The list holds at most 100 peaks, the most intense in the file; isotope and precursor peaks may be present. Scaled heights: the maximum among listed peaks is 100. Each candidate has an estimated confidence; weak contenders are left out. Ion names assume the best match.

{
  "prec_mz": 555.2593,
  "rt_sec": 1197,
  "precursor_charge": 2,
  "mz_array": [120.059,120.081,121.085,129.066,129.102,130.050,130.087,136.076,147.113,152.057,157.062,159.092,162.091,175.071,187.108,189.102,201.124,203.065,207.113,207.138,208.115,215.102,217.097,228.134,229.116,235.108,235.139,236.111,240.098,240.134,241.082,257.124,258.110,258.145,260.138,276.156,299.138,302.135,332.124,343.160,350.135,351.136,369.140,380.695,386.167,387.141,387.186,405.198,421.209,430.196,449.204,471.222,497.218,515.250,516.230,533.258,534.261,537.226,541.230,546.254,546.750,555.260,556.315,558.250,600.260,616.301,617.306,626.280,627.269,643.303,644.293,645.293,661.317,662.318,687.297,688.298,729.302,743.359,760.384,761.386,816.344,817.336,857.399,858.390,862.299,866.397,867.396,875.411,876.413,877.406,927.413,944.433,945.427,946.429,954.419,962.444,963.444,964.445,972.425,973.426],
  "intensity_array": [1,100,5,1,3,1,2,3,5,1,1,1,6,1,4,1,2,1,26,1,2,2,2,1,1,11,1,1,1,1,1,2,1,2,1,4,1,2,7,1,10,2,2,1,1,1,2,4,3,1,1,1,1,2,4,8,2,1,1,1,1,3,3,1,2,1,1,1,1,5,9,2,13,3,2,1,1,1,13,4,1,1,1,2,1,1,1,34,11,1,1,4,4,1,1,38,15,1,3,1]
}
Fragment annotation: y1+ at 147.113; y2+ at 276.156; y3+ at 405.198; y4+ at 533.258; y5+ at 661.317; y6+ at 760.384; y6++ at 380.695; y7+ at 875.411; y8+ at 962.444; b2+ at 235.108; b3+ at 350.135; b4+ at 449.204; y1-H2O+ at 129.102; y1-NH3+ at 130.087; y2-H2O+ at 258.145; y3-H2O+ at 387.186; y4-H2O+ at 515.250; y4-NH3+ at 516.230; y5-H2O+ at 643.303; y5-NH3+ at 644.293; y6-NH3+ at 743.359; y7-H2O+ at 857.399; y7-NH3+ at 858.390; y8-H2O+ at 944.433; b2-H2O+ at 217.097; b3-H2O+ at 332.124; b7-NH3+ at 817.336; a2+ at 207.113; a4+ at 421.209; p-H2O++ at 546.254; p-NH3++ at 546.750; p++ at 555.260; internal SD-CO at 175.071; internal DV-CO at 187.108; internal SD at 203.065; internal DV at 215.102; internal VQ at 228.134; internal QE-H2O at 240.098; internal QQ at 257.124; internal QE at 258.110; internal SDV at 302.135; internal DVQ at 343.160; internal QQE at 386.167; internal SDVQ at 430.196; internal DVQQ at 471.222; imm. F at 120.081; imm. F isotope at 121.085; a2+ isotope at 208.115; b2+ isotope at 236.111; b3+ isotope at 351.136; y4+ isotope at 534.261; y5-NH3+ isotope at 645.293; y5+ isotope at 662.318; y6+ isotope at 761.386; y7+ isotope at 876.413; y8+ isotope at 963.444; y8+ 2nd isotope at 964.445
Sequence: FSDVQQEEK (prob. 99%)
Modifications: none; Formula: C47H72N12O19; Calculated mass: 1108.5037 Da; Error: +0.3 ppm; Share of listed intensity explained: 88%; Cleavages seen: 8 of 8; Source protein: DNA, SC111 (AO090701000867, Q2U7E8); Position in protein: 202-210; Measured neutral mass: 1108.504 Da

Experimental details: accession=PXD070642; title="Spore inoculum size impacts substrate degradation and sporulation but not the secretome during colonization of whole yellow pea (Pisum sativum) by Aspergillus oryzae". Organisms in this study: Lathyrus oleraceus and Aspergillus oryzae RIB40. Proteins were digested with trypsin. Data were collected on Orbitrap Exploris 480.